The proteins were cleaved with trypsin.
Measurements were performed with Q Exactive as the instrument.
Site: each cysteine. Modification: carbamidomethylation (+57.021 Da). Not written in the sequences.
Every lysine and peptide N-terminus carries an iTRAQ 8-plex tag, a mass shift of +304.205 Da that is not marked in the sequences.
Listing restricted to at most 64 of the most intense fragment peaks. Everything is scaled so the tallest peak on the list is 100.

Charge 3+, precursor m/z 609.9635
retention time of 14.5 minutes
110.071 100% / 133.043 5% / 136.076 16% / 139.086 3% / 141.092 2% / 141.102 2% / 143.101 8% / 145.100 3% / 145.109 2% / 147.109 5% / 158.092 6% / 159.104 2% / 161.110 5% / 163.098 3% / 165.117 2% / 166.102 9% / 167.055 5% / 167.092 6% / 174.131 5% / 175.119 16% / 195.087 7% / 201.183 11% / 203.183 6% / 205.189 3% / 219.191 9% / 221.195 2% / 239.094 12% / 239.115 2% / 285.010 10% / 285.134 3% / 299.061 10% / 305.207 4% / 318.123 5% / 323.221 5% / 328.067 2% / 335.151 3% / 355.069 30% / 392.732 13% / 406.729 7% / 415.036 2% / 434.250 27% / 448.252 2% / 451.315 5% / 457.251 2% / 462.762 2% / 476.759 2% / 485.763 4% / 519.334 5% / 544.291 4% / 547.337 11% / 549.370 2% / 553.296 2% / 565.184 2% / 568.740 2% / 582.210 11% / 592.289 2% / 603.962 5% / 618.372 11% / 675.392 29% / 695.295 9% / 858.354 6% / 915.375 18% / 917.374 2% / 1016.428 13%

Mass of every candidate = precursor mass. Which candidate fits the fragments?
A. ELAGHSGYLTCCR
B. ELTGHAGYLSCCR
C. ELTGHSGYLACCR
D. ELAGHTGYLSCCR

Which one? D, ELAGHTGYLSCCR. Totals of matched b and y ions: 8 for A, 10 for B, 4 for C and 14 for D.

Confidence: 0.99
Identified fragments:
y1	175.12
y2	335.15
y4	582.21
y5	695.30
y6	858.35
y7	915.38
y8	1016.43
b1	434.25
b2	547.34
b3	618.37
b4	675.39
b5²⁺	406.73
b6²⁺	457.25
b7²⁺	485.76
y1-NH3	158.09
y2-NH3	318.12
y4-NH3	565.18
y9-NH3²⁺	568.74
b6-H2O²⁺	448.25
b7-H2O²⁺	476.76
a2	519.33
precursor-H2O³⁺	603.96
internal-GH-CO	167.09
internal-GH	195.09
imm. H	110.07
imm. C(cam)	133.04
imm. Y	136.08